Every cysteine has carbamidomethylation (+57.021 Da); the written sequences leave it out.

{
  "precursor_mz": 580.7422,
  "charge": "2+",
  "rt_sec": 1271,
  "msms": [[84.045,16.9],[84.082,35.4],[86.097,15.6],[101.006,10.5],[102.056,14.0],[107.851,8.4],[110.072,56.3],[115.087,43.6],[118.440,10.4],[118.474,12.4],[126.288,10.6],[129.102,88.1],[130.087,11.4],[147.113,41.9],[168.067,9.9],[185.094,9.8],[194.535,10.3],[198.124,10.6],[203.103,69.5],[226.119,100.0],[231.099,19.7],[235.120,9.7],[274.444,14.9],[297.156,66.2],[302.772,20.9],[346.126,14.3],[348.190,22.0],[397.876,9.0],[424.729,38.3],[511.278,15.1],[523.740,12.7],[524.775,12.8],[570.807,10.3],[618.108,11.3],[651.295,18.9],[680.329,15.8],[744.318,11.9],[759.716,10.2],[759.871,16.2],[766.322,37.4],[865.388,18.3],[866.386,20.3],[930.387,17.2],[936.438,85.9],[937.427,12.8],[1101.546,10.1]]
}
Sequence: TEDAGTYEM[+15.9949]K
Conf.: 90%
Calculated monoisotopic mass: 1159.4703 Da | Precursor error: -0.4 ppm | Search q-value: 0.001 | Measured neutral mass: 1159.470 Da | Residues the ladder does not order: T1-E2, G5-M9
Fragment ions: 84.045 imm. E-H2O, 84.082 imm. K-NH3, 102.056 imm. E, 129.102 y1-H2O, 130.087 y1-NH3, 147.113 y1, 203.103 a2, 231.099 b2, 346.126 b3, 680.329 y6-CH4SO, 744.318 y6, 930.387 y8

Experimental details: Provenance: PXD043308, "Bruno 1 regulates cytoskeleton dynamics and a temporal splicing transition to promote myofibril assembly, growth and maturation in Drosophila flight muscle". Origin (species): Drosophila melanogaster. The sample: material: flight muscle. The proteins underwent trypsin digestion. Acquisition: HCD on Q Exactive HF.